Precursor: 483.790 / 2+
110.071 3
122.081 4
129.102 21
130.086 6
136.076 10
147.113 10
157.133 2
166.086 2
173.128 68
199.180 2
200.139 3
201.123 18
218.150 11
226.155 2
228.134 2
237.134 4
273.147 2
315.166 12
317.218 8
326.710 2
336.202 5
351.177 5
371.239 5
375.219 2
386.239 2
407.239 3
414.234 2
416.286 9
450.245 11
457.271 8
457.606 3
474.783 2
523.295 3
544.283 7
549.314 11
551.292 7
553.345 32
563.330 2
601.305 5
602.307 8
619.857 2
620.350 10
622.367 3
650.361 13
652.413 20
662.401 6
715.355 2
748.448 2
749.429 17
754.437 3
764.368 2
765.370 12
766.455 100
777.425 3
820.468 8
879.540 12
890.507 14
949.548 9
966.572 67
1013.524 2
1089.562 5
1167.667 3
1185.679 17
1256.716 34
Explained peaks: [(110.07, "imm H"), (129.10, "y1-H2O"), (130.09, "y1-NH3"), (147.11, "y1"), (173.13, "a2"), (200.14, "y2-H2O"), (201.12, "b2"), (218.15, "y2"), (228.13, "int(LN)"), (237.13, "int(VH)"), (315.17, "b3"), (317.22, "y3"), (326.71, "y6²⁺"), (336.20, "int(VHV)"), (351.18, "int(NVH)"), (375.22, "b7²⁺"), (386.24, "a4"), (407.24, "int(HVVA)"), (414.23, "b4"), (416.29, "y4"), (450.25, "int(NVHV)"), (474.78, "prec-H2O²⁺"), (523.30, "a5"), (551.29, "b5"), (553.35, "y5"), (622.37, "a6"), (650.36, "b6"), (652.41, "y6"), (749.43, "b7"), (766.46, "y7"), (820.47, "b8"), (879.54, "y8"), (966.57, "prec")]
Putative IDs:
#1 SLNVHVVAK (very high, 99%)
Mods: none; Elemental formula: C43H75N13O12; Theoretical neutral mass: 965.5658 Da; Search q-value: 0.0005; Protein match: tRNA (cytosine(38)-C(5))-methyltransferase (TRDMT1, O14717); Position in protein: 376-384; Species: Homo sapiens; Neutral mass: 965.565 Da; Order taken from the database: none

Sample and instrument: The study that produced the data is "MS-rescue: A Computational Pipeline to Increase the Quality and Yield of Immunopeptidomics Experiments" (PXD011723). The origin of the sample is Homo sapiens. No digest: the peptides were measured without adding a protease. Instrument = Orbitrap Fusion Lumos.